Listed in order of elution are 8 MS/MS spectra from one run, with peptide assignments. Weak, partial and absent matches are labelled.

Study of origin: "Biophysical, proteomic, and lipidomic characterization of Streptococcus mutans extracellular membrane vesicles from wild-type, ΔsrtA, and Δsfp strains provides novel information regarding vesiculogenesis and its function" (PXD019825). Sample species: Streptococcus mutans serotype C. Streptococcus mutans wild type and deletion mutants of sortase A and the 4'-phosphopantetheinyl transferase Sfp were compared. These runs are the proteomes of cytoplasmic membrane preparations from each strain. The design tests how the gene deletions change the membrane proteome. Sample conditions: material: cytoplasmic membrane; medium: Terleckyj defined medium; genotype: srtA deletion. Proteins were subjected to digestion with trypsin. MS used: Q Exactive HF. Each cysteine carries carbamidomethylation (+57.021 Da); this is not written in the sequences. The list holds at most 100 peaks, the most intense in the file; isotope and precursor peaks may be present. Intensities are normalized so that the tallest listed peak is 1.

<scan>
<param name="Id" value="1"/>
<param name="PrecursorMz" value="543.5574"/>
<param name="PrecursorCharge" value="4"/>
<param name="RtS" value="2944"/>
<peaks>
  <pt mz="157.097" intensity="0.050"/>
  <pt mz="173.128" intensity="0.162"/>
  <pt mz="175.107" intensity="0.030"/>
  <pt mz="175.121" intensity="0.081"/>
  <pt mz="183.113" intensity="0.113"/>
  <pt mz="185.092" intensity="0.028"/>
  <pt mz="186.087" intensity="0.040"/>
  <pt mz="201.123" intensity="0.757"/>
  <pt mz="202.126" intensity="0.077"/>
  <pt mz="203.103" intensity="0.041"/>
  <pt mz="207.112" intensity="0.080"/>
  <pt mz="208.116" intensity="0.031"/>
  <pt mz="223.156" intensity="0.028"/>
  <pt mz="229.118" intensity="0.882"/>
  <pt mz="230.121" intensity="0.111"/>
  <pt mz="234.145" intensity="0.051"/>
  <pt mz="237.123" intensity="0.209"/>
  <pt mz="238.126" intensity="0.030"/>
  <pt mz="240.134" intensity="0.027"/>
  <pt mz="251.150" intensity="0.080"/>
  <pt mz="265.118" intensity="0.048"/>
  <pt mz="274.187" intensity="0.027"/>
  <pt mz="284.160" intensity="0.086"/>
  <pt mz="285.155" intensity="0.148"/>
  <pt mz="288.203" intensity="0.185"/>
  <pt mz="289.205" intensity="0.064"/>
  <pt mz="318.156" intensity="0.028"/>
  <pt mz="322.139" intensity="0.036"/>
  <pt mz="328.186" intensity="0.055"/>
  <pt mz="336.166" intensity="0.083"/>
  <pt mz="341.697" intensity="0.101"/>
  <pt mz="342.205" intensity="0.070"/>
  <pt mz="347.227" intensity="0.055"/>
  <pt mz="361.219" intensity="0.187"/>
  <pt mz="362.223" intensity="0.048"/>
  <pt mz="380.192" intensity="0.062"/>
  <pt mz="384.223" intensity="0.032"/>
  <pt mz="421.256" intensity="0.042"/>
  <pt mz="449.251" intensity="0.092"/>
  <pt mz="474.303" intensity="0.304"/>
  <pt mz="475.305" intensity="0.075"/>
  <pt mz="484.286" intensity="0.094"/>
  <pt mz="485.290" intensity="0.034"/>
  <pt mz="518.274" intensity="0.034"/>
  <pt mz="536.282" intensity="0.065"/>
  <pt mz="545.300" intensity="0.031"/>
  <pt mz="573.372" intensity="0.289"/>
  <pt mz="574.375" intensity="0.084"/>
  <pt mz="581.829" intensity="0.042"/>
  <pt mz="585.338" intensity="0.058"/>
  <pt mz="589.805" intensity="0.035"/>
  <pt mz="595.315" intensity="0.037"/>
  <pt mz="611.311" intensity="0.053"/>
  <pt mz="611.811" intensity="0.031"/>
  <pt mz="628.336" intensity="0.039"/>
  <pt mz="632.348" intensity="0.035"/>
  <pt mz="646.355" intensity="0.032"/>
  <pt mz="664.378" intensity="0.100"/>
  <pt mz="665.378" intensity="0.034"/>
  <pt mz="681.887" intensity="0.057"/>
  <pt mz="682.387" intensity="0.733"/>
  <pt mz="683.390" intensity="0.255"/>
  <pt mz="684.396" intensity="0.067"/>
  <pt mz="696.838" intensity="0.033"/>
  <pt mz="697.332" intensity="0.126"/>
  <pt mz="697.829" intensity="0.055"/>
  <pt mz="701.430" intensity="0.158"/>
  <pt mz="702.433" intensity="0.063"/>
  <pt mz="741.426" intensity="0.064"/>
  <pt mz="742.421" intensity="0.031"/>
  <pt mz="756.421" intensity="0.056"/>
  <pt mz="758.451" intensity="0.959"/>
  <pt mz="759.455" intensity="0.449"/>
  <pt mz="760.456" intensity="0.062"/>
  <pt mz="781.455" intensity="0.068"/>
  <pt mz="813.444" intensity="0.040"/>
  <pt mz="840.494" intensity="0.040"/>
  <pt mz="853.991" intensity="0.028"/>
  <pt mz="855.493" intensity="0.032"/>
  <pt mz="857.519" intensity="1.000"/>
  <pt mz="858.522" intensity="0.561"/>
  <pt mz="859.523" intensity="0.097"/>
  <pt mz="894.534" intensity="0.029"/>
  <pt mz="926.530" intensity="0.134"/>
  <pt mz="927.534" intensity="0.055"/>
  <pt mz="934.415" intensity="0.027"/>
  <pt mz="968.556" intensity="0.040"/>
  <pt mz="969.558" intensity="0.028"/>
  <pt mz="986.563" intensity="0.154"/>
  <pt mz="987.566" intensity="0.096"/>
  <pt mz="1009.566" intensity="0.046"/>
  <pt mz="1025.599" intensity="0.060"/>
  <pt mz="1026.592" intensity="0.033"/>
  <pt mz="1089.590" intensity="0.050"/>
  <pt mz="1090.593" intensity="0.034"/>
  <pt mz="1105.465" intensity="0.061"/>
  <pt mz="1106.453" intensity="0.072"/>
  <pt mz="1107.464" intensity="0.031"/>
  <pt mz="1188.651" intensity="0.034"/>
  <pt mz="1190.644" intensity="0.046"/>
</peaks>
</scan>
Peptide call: VTTYGLKDKGVDLVPTHLSK, confident
Modifications: none
Backbone bonds with an ion: 10 of 19
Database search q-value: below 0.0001
From protein: BMP family protein (lpp, Q4U3W7)
Protein positions: 307-326
Explained peaks: 173.128 = a2; 183.113 = b2-H2O; 201.123 = b2; 202.126 = b2 M+1; 234.145 = y2; 284.160 = b3-H2O; 318.156 = internal PTH-H2O; 322.139 = internal TYG; 336.166 = internal PTH; 341.697 = y6++; 347.227 = y3; 449.251 = internal PTHL; 484.286 = y4; 485.290 = y4 M+1; 536.282 = internal PTHLS; 581.829 = b11++; 585.338 = y5; 664.378 = y6-H2O; 665.378 = y6-H2O M+1; 682.387 = y6; 683.390 = y6 M+1; 684.396 = y6 M+2; 781.455 = y7; 853.991 = y16++; 894.534 = y8; 1009.566 = y9
Probable co-eluting peptide: VEVGQVISVR (2+), giving 229.118 = b2; 274.187 = y2; 328.186 = b3; 361.219 = y3; 474.303 = y4; 573.372 = y5; 701.430 = y6; 758.451 = y7; 857.519 = y8; 986.563 = y9

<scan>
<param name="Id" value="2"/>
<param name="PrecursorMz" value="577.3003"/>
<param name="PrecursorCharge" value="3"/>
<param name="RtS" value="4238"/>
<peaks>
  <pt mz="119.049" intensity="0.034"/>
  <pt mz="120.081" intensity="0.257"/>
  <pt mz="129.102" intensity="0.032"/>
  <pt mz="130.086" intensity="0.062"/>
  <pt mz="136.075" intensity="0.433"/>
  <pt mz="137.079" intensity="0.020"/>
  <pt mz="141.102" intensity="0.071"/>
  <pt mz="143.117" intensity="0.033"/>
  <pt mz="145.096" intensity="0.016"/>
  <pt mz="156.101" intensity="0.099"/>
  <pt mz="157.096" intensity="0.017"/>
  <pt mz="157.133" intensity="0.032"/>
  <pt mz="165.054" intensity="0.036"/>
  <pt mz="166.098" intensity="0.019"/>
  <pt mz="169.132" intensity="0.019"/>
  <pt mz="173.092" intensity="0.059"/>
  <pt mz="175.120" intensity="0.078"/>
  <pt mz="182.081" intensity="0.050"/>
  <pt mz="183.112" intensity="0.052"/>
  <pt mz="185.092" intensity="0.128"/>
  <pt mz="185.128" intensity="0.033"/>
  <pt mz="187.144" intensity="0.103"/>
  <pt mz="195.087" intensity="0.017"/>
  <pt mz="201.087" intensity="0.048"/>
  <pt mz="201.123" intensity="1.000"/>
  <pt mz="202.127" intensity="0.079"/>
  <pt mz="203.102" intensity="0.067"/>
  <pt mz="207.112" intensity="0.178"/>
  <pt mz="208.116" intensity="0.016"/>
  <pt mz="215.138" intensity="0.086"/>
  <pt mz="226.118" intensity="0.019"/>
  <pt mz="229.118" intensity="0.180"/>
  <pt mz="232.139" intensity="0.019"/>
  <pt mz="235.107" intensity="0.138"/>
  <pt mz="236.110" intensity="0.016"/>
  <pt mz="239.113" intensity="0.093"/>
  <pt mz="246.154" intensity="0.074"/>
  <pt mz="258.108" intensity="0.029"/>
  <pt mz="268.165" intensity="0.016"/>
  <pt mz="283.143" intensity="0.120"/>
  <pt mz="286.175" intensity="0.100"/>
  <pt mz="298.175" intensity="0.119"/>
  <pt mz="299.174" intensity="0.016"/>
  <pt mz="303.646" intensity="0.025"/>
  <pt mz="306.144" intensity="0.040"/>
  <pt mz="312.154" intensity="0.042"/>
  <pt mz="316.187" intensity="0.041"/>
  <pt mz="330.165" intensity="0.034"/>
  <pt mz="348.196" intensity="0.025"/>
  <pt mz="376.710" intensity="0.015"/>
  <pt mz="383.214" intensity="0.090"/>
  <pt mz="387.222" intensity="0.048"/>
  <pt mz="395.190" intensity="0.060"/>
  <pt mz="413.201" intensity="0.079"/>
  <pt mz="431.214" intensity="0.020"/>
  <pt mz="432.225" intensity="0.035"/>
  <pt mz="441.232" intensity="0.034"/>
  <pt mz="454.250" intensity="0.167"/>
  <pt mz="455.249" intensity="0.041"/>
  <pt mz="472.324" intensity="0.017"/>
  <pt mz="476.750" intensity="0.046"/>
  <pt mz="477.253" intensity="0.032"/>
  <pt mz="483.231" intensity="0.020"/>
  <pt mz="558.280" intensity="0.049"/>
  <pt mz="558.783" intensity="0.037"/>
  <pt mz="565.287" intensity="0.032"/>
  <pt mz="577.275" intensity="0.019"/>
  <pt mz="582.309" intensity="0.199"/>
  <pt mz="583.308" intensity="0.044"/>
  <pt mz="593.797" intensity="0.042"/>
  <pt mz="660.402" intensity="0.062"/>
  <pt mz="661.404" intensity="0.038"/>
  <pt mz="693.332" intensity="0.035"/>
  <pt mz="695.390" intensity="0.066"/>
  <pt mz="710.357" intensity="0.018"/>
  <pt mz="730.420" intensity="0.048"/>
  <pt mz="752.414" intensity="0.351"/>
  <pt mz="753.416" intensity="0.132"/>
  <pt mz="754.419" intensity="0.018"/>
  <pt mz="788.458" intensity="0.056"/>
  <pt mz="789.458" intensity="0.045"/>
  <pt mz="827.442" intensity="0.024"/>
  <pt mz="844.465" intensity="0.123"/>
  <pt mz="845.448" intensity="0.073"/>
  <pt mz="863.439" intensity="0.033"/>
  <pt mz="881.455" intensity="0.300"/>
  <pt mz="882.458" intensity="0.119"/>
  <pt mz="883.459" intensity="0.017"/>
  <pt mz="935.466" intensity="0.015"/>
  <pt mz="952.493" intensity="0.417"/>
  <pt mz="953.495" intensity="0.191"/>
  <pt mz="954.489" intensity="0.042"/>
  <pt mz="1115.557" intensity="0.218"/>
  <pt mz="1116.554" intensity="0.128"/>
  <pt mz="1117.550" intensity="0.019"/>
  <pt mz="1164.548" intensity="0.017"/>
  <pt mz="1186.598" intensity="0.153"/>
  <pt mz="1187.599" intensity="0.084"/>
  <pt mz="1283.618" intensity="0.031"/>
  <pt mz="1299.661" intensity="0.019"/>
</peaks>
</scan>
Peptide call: DITTLAYAEGLQAHAR, confident
Modifications: none
Backbone bonds with an ion: 14 of 15
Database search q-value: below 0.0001
From protein: Histidinol dehydrogenase (hisD, Q8DTQ7)
Protein positions: 403-418
Explained peaks: 136.075 = Imm-Y; 137.079 = Imm-Y M+1; 157.133 = internal LA-CO; 175.120 = y1; 185.092 = internal TT-H2O; 185.128 = internal LA; 187.144 = internal IT-CO; 201.087 = internal AE; 201.123 = a2; 202.127 = a2 M+1; 203.102 = internal TT; 207.112 = internal AY-CO; 208.116 = internal AY-CO M+1; 215.138 = internal IT; 229.118 = b2; 235.107 = internal AY; 236.110 = internal AY M+1; 246.154 = y2; 258.108 = internal AEG; 283.143 = y5-NH3++; 298.175 = internal ITT-H2O; 306.144 = internal AYA; 312.154 = b3-H2O; 316.187 = internal ITT; 330.165 = b3; 348.196 = y6++; 376.710 = y7++; 383.214 = y3; 387.222 = internal TTLA; 413.201 = b4-H2O; 431.214 = b4; 432.225 = y8-H2O++; 441.232 = y8++; 454.250 = y4; 476.750 = y9++; 477.253 = y9++ M+1; 558.280 = y10++; 558.783 = y10++ M+1; 565.287 = y5-NH3; 582.309 = y5; 583.308 = y5 M+1; 593.797 = y11++; 695.390 = y6; 752.414 = y7; 753.416 = y7 M+1; 754.419 = y7 M+2; 863.439 = y8-H2O; 881.455 = y8; 882.458 = y8 M+1; 883.459 = y8 M+2; 935.466 = y9-NH3; 952.493 = y9; 953.495 = y9 M+1; 1115.557 = y10; 1116.554 = y10 M+1; 1117.550 = y10 M+2; 1186.598 = y11; 1187.599 = y11 M+1
Probable co-eluting peptide: TAIIAQNDIQSTALIR (3+), giving 173.092 = b2; 286.175 = b3; 472.324 = y4; 660.402 = y6; 788.458 = y7

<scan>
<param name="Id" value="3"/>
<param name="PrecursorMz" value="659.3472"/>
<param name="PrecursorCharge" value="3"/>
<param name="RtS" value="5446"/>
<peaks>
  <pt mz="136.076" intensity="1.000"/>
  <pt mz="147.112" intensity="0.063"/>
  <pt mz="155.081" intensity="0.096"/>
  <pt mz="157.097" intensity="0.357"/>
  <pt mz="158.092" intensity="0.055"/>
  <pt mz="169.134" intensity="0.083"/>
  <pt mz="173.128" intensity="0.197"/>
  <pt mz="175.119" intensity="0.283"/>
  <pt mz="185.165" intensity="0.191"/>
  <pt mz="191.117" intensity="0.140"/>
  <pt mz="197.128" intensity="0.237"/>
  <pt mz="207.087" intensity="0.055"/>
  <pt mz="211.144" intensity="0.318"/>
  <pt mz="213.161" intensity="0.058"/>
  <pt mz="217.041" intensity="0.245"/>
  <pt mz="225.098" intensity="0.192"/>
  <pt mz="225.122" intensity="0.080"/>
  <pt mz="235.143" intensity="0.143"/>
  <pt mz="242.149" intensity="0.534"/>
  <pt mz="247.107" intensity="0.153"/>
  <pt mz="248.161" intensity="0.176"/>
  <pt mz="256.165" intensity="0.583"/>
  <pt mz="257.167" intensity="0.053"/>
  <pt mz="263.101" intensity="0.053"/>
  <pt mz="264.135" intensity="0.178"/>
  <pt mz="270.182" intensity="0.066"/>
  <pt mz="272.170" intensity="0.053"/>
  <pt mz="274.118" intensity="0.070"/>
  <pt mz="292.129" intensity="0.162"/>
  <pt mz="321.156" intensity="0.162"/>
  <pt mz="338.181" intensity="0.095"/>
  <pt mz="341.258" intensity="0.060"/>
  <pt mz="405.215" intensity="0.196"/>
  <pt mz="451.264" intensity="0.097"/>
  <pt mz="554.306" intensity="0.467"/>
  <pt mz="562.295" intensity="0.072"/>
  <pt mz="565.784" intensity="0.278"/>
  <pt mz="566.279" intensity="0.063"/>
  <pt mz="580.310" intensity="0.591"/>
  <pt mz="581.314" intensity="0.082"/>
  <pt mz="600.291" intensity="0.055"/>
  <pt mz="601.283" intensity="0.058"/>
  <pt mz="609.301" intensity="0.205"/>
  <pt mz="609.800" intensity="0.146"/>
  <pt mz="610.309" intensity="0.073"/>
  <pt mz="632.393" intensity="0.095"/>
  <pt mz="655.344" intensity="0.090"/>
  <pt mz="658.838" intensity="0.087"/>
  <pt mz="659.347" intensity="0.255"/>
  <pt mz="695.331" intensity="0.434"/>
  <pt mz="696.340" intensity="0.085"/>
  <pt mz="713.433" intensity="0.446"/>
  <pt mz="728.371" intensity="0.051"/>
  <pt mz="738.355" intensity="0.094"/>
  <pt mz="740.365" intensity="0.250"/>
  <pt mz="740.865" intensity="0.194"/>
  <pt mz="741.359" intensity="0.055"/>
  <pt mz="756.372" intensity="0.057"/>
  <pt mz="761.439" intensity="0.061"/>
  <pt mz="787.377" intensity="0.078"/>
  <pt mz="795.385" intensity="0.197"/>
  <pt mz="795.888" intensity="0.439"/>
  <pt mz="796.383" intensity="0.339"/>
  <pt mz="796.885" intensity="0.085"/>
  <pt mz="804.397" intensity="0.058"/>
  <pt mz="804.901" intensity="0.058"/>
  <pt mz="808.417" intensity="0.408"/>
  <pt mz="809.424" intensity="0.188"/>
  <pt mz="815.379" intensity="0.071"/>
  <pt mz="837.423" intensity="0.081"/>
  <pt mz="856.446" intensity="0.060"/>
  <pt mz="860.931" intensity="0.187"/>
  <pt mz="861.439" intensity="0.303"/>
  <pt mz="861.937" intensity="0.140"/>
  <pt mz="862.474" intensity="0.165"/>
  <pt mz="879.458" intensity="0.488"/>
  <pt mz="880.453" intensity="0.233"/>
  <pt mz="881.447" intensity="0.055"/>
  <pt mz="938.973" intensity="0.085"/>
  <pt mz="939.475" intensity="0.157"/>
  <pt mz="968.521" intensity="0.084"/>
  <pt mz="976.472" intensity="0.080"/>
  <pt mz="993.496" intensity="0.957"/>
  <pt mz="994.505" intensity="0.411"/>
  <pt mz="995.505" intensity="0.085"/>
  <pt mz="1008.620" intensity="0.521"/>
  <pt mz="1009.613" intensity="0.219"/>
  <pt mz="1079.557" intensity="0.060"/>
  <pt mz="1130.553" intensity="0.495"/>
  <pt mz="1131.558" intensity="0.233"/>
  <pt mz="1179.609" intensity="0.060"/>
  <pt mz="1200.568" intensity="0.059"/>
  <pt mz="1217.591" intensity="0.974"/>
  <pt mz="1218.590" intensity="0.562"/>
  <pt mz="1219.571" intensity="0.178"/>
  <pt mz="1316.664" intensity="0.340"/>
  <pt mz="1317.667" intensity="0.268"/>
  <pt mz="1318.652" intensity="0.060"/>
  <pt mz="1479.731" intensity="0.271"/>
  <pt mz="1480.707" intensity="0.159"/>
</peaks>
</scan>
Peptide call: VGVLQYVSHNALDEIYR, confident
Modifications: none
Backbone bonds with an ion: 16 of 16
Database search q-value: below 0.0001
From protein: ABC transporter substrate-binding protein (IGS65_001420, A0AAX1K2Z9)
Protein positions: 41-57
Explained peaks: 136.076 = Imm-Y; 157.097 = b2; 158.092 = y1-NH3; 175.119 = y1; 185.165 = internal VL-CO; 207.087 = internal SH-H2O; 213.161 = internal VL; 225.098 = internal SH; 242.149 = internal LQ; 256.165 = b3; 257.167 = b3 M+1; 264.135 = internal QY-CO; 270.182 = internal GVL; 292.129 = internal QY; 321.156 = y2-NH3; 338.181 = y2; 405.215 = internal LQY; 451.264 = y3; 562.295 = y4-H2O; 565.784 = y9++; 580.310 = y4; 581.314 = y4 M+1; 600.291 = y10-H2O++; 609.301 = y10++; 609.800 = y10++ M+1; 659.347 = p+++; 695.331 = y5; 696.340 = y5 M+1; 740.365 = y12++; 740.865 = y12++ M+1; 795.385 = y13-H2O++; 795.888 = y13-NH3++; 796.383 = y13-NH3++ M+1; 796.885 = y13-NH3++ M+2; 804.397 = y13++; 804.901 = y13++ M+1; 808.417 = y6; 809.424 = y6 M+1; 860.931 = y14++; 861.439 = y7-H2O; 879.458 = y7; 938.973 = y16++; 939.475 = y16++ M+1; 976.472 = y8-NH3; 993.496 = y8; 994.505 = y8 M+1; 995.505 = y8 M+2; 1079.557 = b10-H2O; 1130.553 = y9; 1131.558 = y9 M+1; 1200.568 = y10-NH3; 1217.591 = y10; 1218.590 = y10 M+1; 1316.664 = y11; 1317.667 = y11 M+1; 1479.731 = y12

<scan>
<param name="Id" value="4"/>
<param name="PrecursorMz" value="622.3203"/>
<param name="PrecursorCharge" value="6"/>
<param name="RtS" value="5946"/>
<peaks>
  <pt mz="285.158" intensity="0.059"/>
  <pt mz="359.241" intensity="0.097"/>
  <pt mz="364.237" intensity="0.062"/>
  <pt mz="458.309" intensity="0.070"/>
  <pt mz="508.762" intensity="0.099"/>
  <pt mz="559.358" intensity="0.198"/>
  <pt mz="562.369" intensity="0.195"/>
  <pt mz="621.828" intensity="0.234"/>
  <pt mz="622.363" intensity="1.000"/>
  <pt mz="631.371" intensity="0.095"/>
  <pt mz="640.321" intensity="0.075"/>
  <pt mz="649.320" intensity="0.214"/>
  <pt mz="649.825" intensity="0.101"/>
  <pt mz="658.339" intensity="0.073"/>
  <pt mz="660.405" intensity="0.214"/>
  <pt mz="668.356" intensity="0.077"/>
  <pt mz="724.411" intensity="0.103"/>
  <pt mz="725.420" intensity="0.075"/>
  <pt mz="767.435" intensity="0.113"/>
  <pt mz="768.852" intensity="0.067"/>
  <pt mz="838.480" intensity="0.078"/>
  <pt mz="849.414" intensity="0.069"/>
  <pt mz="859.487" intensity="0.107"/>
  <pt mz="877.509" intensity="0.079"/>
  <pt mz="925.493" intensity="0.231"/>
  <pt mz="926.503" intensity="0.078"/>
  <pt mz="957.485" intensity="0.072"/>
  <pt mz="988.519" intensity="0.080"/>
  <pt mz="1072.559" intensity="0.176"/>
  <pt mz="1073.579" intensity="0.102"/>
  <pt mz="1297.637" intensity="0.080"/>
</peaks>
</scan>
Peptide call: IHLVVLDSVGIGAAPDANNFSNAGVPDGASDTLGHISK, tentative
Explained peaks: 364.237 = b3; 562.369 = b5; 640.321 = y13-H2O++; 649.320 = y13++; 649.825 = y13++ M+1; 859.487 = b8-H2O; 877.509 = b8; 957.485 = y9; 1297.637 = y13

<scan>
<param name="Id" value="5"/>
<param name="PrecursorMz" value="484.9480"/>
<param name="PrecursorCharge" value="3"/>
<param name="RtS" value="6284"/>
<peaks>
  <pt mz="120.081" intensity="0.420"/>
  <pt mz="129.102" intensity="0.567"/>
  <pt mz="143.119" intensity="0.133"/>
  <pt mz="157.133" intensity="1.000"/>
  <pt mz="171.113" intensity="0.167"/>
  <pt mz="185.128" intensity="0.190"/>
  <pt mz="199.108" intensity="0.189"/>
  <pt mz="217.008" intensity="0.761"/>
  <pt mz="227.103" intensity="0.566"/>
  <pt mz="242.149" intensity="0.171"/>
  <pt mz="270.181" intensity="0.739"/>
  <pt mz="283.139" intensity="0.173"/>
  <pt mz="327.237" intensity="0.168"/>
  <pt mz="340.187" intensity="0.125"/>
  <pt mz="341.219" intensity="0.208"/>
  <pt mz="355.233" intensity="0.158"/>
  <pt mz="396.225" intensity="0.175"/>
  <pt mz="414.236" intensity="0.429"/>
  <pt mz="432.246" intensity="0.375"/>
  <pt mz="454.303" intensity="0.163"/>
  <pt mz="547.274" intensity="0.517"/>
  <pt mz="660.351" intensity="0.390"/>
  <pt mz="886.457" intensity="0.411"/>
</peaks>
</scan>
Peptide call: QLVIVHGGGFAINK, tentative
Explained peaks: 120.081 = Imm-F; 129.102 = y1-H2O; 242.149 = b2; 341.219 = b3; 454.303 = b4

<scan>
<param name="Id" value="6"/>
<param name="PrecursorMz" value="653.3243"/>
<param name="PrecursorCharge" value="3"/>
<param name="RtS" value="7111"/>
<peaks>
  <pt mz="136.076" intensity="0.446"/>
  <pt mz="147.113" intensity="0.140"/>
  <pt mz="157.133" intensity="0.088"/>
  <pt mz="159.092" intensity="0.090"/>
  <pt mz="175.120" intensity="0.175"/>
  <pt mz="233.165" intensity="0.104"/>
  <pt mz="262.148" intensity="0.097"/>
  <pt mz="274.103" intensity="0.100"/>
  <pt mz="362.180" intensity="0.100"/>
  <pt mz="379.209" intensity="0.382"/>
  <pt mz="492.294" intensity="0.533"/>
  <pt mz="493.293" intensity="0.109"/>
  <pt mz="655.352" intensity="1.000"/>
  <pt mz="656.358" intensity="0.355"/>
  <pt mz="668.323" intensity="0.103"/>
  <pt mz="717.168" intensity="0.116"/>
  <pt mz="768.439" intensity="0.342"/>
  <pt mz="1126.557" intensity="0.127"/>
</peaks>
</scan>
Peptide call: TGDQGLIFDNELYIFGR, fairly confident
Modifications: none
Backbone bonds with an ion: 7 of 16
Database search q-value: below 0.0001
From protein: Peptide synthetase (SMU_1345c, Q8DTJ2)
Protein positions: 410-426
Explained peaks: 136.076 = Imm-Y; 175.120 = y1; 274.103 = b3; 362.180 = y3-NH3; 379.209 = y3; 492.294 = y4; 493.293 = y4 M+1; 655.352 = y5; 656.358 = y5 M+1; 668.323 = b7-NH3; 768.439 = y6; 1126.557 = y9

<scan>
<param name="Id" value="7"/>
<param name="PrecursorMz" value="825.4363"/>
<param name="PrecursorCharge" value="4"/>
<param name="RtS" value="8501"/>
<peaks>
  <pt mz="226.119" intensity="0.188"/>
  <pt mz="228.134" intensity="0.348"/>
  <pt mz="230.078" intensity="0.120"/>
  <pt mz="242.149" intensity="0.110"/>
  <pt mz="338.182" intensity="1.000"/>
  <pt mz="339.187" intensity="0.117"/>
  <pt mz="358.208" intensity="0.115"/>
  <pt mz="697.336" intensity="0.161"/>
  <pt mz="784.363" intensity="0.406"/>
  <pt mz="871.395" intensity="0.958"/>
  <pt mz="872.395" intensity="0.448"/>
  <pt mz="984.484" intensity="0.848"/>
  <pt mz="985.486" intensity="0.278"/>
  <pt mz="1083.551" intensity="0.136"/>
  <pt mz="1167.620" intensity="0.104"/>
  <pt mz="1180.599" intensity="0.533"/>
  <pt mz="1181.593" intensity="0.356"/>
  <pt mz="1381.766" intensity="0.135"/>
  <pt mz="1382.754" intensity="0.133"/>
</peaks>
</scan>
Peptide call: NIGPAGVTIVIVREDLLNDEPVLSSMLDYR, fairly confident
Modifications: none
Backbone bonds with an ion: 8 of 29
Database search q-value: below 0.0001
From protein: Phosphoserine aminotransferase (serC, Q8DSV3)
Protein positions: 200-229
Explained peaks: 226.119 = internal GPA; 228.134 = b2; 230.078 = internal ND; 338.182 = y2; 339.187 = y2 M+1; 697.336 = y5; 784.363 = y6; 871.395 = y7; 872.395 = y7 M+1; 984.484 = y8; 985.486 = y8 M+1; 1083.551 = y9; 1180.599 = y10; 1181.593 = y10 M+1

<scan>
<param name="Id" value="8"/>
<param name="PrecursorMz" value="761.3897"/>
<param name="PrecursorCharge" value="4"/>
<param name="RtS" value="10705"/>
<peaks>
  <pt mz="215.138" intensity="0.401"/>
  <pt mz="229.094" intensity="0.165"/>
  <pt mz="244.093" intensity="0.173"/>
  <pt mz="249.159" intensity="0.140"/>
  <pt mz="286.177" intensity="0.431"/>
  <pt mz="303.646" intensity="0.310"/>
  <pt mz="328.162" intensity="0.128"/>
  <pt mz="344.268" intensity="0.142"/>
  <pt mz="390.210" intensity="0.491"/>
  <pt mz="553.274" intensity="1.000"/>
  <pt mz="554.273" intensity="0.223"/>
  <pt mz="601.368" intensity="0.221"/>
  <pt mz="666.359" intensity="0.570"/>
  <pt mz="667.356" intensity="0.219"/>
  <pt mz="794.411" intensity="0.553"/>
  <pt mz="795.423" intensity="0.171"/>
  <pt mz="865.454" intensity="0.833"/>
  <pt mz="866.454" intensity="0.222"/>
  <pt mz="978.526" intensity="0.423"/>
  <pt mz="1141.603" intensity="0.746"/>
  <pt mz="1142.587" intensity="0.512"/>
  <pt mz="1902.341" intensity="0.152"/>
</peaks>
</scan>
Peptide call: TIALLDEFAQALNEADSVYLAQIYGSAR, fairly confident
Modifications: none
Backbone bonds with an ion: 8 of 27
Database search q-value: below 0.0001
From protein: UDP-N-acetylmuramate--L-alanine ligase (murC, Q8DSP4)
Protein positions: 359-386
Explained peaks: 215.138 = b2; 244.093 = internal NE; 286.177 = b3; 390.210 = y4; 553.274 = y5; 554.273 = y5 M+1; 666.359 = y6; 667.356 = y6 M+1; 794.411 = y7; 865.454 = y8; 866.454 = y8 M+1; 1141.603 = y10